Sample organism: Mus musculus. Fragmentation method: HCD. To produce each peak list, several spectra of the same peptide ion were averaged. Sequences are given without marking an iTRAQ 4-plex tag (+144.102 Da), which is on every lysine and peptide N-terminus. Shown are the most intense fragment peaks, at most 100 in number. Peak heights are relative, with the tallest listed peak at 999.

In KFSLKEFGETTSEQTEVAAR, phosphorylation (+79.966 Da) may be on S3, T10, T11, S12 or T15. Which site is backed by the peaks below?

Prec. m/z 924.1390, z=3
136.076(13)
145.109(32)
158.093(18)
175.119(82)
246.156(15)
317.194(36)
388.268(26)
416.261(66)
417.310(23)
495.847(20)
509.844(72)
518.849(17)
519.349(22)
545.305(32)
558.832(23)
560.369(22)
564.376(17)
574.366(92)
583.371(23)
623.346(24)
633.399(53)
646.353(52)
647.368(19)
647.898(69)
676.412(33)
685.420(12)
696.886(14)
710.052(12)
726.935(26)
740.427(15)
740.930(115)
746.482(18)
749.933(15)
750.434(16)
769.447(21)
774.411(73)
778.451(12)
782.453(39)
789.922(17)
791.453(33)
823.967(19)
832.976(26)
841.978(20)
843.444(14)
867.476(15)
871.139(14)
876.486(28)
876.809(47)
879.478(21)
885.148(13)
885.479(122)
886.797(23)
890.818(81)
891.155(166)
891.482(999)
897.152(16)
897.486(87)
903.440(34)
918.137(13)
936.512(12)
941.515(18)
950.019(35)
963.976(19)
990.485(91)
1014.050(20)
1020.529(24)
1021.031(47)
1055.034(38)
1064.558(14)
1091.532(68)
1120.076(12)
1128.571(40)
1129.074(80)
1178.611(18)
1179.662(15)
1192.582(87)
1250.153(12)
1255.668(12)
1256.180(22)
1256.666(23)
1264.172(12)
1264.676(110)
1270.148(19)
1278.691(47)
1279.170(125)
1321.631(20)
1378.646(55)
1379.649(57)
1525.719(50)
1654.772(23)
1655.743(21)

Judged by y11 at 1192.582, y13 at 1378.646 and y14 at 1525.719, the fit is to S3 and not to T10. There is a fit between y10 at 1091.532, y11 at 1192.582 and y13 at 1378.646 and S3, and none between y10 at 1091.532, y11 at 1192.582 and y13 at 1378.646 and T11. Placement on S3 fits y10 at 1091.532, y11 at 1192.582 and y13 at 1378.646; placement on S12 does not. Position of the modification: S3. Written out: KFS(ph)LKEFGETTSEQTEVAAR.

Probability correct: 0.99
Annotated peaks: cleaved tag = 145.109, y1-NH3 = 158.093, y1 = 175.119, y2 = 246.156, y3 = 317.194, y4 = 416.261, b1 = 417.310, b5-H3PO4^2 = 509.844, y5 = 545.305, b5^2 = 558.832, b2 = 564.376, b6-H3PO4^2 = 574.366, b6^2 = 623.346, b3-H3PO4 = 633.399, y6 = 646.353, b7-H3PO4^2 = 647.898, b8-H3PO4^2 = 676.412, b7^2 = 696.886, b9-H3PO4^2 = 740.930, b4-H3PO4 = 746.482, y7 = 774.411, b9^2 = 789.922, b10-H3PO4^2 = 791.453, b11-H3PO4^2 = 841.978, precursor-H3PO4^3 = 891.482, precursor-H2O^3 = 918.137, b13-H3PO4^2 = 950.019, y16^2 = 963.976, y9 = 990.485, b14-H3PO4^2 = 1014.050, y17^2 = 1020.529, y17^2 iso1 = 1021.031, y18-H3PO4^2 = 1055.034, b15-H3PO4^2 = 1064.558, y10 = 1091.532, y19-H3PO4^2 = 1128.571, y19-H3PO4^2 iso1 = 1129.074, b17-H3PO4^2 = 1178.611, y11 = 1192.582, y12 = 1321.631, y13 = 1378.646, y13 iso1 = 1379.649, y14 = 1525.719, y15 = 1654.772